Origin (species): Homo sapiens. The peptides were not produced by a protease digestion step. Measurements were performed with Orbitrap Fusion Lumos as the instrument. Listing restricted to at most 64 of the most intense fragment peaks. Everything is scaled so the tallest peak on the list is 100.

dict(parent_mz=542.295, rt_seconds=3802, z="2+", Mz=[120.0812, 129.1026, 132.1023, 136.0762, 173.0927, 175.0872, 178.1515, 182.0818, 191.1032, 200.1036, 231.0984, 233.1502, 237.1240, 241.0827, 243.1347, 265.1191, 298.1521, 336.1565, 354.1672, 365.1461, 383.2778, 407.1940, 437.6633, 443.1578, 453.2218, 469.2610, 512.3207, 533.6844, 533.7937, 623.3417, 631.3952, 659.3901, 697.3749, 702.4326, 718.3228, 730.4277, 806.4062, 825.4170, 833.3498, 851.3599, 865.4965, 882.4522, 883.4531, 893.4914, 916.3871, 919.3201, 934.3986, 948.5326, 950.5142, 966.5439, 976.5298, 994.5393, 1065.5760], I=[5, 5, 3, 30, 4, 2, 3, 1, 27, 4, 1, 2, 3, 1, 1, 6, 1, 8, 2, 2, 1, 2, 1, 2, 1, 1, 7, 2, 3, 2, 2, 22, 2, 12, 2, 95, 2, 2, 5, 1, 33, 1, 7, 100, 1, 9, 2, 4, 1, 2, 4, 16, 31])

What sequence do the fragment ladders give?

Precursor: m/z 542.295; charge: 2+; neutral mass: 1082.575 Da.

b series (read from the N-terminus; start 1.007, a proton):
b(n) 383.2778: +382.2705 = residues left unassigned
b(n) 512.3207: +129.0429 = E
b(n) 659.3901: +147.0694 = F
b(n) 730.4277: +71.0376 = A
b(n) 893.4914: +163.0637 = Y
b(n) 994.5393: +101.0479 = T
Difference between MH+ less water and the last b ion: 71.03 = A

What the steps support is <382.2705>EFAYTA; they leave the rest open.

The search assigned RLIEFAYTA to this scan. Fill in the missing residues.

Gap 382.2705 -> RLI (382.269)
Total: 1082.576 Da calculated, 1082.575 Da from the precursor.

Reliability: almost certain
Peak labels:
191.1032 → y2
354.1672 → y3
383.2778 → b3
512.3207 → b4
659.3901 → b5
730.4277 → b6
893.4914 → b7
994.5393 → b8
173.0927 → y2-H2O
336.1565 → y3-H2O
407.1940 → y4-H2O
976.5298 → b8-H2O
631.3952 → a5
702.4326 → a6
865.4965 → a7
966.5439 → a8
237.1240 → internal YT-CO
243.1347 → internal IE
265.1191 → internal YT
120.0812 → immonium F
136.0762 → immonium Y